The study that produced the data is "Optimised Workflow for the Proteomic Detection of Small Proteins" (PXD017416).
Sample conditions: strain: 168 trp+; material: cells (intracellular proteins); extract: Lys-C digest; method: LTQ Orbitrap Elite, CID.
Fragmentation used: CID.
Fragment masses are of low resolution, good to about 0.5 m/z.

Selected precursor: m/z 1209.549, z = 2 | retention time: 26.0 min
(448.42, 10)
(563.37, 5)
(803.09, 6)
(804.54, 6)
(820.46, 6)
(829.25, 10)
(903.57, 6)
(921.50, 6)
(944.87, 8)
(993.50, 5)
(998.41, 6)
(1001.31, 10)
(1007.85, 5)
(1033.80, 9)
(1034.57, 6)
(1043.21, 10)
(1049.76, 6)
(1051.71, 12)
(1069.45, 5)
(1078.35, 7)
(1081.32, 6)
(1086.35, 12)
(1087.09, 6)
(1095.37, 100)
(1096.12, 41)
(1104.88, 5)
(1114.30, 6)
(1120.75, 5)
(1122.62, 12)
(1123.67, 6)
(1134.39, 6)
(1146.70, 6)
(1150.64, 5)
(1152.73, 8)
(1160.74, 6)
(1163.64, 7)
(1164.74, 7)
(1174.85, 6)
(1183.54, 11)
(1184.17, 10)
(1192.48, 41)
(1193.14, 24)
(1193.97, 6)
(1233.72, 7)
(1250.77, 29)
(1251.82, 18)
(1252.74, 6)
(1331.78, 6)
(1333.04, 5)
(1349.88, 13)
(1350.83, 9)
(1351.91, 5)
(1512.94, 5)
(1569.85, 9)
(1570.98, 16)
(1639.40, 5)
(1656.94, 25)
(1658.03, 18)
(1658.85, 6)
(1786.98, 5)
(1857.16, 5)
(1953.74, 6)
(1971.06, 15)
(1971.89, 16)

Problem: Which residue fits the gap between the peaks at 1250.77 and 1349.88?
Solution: Here the gap is 99.11, a match for valine (V) with its residue mass of 99.07.

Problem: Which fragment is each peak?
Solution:
* 448.42 = y4
* 563.37 = y5
* 921.50 = y8
* 1049.76 = y9
* 1163.64 = y10
* 1250.77 = y11
* 1349.88 = y12
* 1512.94 = y13
* 1569.85 = y14
* 1656.94 = y15
* 829.25 = y15^2
* 1001.31 = y18^2
* 1051.71 = y19^2
* 1095.37 = y20^2
* 1152.73 = y21^2
* 1069.45 = b10
* 1971.06 = b18
* 903.57 = y8-H2O
* 1146.70 = y10-NH3
* 1233.72 = y11-NH3
* 1331.78 = y12-H2O
* 1086.35 = y20-H2O^2
* 1150.64 = b11-H2O
* 1251.82 = y11 isotope
* 1350.83 = y12 isotope
* 1658.03 = y15 isotope
* 1971.89 = b18 isotope

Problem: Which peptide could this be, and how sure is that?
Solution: NDSTNTESGYVSNQTRTDLMGK - 99%

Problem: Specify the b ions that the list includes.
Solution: b10 and b18.

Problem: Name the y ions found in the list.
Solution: y4, y5, y8, y9, y10, y11, y12, y13, y14, y15, y18, y19, y20 and y21.

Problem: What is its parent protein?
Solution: Membrane protein NfeD1b (nfeD1, P54465), residues 365 to 386.